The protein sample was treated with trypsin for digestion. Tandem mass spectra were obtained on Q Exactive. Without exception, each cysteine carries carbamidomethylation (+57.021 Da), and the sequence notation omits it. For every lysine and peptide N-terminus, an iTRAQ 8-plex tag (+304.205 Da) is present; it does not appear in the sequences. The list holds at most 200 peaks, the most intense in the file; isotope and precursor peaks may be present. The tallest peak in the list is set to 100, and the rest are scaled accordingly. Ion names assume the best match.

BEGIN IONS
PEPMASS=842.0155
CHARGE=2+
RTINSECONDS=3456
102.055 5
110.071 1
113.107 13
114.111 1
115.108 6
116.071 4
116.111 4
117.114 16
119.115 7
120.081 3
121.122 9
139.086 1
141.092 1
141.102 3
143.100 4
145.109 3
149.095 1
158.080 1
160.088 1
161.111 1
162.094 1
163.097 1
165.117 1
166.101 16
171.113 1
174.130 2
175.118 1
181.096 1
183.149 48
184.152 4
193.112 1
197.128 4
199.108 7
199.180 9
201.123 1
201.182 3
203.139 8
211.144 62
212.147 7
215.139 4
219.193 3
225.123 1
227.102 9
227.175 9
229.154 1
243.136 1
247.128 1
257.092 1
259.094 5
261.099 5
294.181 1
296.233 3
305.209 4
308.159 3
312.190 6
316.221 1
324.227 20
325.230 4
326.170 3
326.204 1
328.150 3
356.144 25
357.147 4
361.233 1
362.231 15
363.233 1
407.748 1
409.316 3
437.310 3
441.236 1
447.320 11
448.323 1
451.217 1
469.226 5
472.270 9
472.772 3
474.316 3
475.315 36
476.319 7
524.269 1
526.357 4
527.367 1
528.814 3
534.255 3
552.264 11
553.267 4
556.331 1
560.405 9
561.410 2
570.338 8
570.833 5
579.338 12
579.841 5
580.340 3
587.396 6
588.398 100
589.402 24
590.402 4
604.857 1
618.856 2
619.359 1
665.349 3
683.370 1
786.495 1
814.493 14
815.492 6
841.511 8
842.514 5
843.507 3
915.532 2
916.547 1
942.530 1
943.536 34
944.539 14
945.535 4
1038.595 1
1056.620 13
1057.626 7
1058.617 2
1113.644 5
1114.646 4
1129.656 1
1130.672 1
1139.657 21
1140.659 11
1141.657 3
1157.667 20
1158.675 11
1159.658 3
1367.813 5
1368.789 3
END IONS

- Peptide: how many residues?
  A total of 13 residues.

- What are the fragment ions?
  y2 at 203.139; y3 at 316.221; y5 at 526.357; b1 at 362.231; b2 at 475.315; b3 at 588.398; b5 at 814.493; b6 at 943.536; b7 at 1056.620; b8 at 1157.667; b10 at 1367.813; b8-H2O at 1139.657; a2 at 447.320; a3 at 560.405; a5 at 786.495; internal-TP-CO at 171.113; internal-TP-H2O at 181.096; internal-LP-CO at 183.149; internal-LT-H2O at 197.128; internal-TP at 199.108; internal-LL-CO at 199.180; internal-LP at 211.144; internal-LT at 215.139; internal-PE at 227.102; internal-LL at 227.175; internal-EE at 259.094; internal-LTP-H2O at 294.181; internal-LTP at 312.190; internal-LLP at 324.227; internal-PEE at 356.144; internal-PLIL at 437.310; internal-ELTP at 441.236; internal-LPEE at 469.226; Imm-E at 102.055; cleaved tag at 305.209; reporter ion at 113.107; reporter ion at 114.111; reporter ion at 115.108; reporter ion at 116.111; reporter ion at 117.114; reporter ion at 119.115; reporter ion at 121.122; internal-LP-CO iso1 at 184.152; internal-LP iso1 at 212.147; internal-LLP iso1 at 325.230; internal-PEE iso1 at 357.147; b1 iso1 at 363.233; a2 iso1 at 448.323; b2 iso1 at 476.319; a3 iso1 at 561.410; b3 iso1 at 589.402; b3 iso2 at 590.402; b5 iso1 at 815.492; b6 iso1 at 944.539; b6 iso2 at 945.535; b7 iso1 at 1057.626; b8-H2O iso1 at 1140.659; b8-H2O iso2 at 1141.657; b8 iso1 at 1158.675

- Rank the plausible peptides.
  * GLLPEELTPLILA 99%